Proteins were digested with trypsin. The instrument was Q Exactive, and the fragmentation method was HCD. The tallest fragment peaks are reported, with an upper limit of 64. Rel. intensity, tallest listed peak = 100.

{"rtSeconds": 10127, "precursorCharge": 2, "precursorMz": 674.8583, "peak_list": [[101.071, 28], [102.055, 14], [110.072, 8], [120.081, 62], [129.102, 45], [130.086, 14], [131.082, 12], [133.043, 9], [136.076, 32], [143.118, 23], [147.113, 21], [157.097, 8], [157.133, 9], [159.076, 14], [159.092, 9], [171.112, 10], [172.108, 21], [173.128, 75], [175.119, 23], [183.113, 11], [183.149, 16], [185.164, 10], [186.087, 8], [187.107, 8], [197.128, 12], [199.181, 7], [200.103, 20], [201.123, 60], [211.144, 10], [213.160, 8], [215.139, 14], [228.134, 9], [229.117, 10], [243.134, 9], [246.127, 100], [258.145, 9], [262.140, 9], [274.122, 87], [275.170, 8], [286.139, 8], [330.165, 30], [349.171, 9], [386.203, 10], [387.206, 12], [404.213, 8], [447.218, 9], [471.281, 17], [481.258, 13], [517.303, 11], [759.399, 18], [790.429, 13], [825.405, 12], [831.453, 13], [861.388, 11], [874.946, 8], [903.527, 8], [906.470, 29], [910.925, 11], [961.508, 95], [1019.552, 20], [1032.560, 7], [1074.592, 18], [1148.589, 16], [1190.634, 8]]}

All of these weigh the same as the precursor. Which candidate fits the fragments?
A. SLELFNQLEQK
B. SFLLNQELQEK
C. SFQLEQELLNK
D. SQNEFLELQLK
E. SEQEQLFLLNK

Answer: A
Matched ions (b and y): 10 for A, 3 for B, 1 for C, 1 for D and 1 for E.

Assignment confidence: 0.99
Matched peaks:
101.07  immonium Q
102.06  immonium E
120.08  immonium F
129.10  y1-18
130.09  y1-17
147.11  y1
173.13  a2
183.11  b2-18
201.12  b2
258.15  y2-17
275.17  y2
330.17  b3
386.20  y3-18
404.21  y3
517.30  y4
759.40  y6
906.47  y7
1019.55  y8
1148.59  y9